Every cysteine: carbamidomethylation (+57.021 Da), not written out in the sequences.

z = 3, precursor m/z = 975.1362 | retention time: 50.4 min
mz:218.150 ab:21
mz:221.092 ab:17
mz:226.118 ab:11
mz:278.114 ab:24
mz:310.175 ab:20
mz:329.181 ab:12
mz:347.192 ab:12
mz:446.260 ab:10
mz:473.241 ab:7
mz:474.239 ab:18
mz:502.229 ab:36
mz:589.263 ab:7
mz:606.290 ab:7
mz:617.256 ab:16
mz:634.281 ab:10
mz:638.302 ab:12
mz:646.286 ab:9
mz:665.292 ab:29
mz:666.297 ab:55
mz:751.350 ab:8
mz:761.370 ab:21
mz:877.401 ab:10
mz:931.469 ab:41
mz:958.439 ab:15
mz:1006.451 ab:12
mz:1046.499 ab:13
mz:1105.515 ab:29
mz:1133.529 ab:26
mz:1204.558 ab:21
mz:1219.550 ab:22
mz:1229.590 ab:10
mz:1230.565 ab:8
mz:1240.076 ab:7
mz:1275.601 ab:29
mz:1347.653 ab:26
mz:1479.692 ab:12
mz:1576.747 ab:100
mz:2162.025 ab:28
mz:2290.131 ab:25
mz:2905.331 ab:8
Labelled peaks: 218.150 = y2 +AK, 347.192 = y3 +E, 446.260 = y4 +V, 761.370 = y7 +GEE, 931.469 = y9 +GL, 1046.499 = y10 +D, 1133.529 = y11 +S, 1204.558 = y12 +A, 1275.601 = y13 +A, 638.302 = y13++, 1479.692 = y15 +GF, 1576.747 = y16 +P, 2162.025 = y21, 2290.131 = y22 +K, 221.092 = b2 +GY, 634.281 = b6, 877.401 = b8 +KD, 1006.451 = b9 +E, 1105.515 = b10 +V, 1219.550 = b11 +N, 1347.653 = b12 +K, 329.181 = y3-H2O, 617.256 = b6-NH3, 1230.565 = b24-H2O++, 606.290 = a6
Peptide call: GYADNLKDEVNKPGFAASDGLGEEVEAK (99%)
Mods: none
Molecular formula: C126H195N33O47
Precursor mass error: -0.5 ppm
Share of listed intensity explained: 67%
Cleavages seen: 18 of 27
Protein: Nucleoporin Nup54 alpha-helical domain-containing protein (SMACR_05996, A0A8S8ZXB0)
Residues: 253-280

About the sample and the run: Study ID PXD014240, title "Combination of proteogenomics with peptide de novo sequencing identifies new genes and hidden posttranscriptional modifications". The material is from Sordaria macrospora. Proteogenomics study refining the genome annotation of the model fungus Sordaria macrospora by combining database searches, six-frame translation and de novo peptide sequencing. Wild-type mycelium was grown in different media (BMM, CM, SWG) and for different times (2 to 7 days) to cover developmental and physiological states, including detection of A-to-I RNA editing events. Digested with trypsin.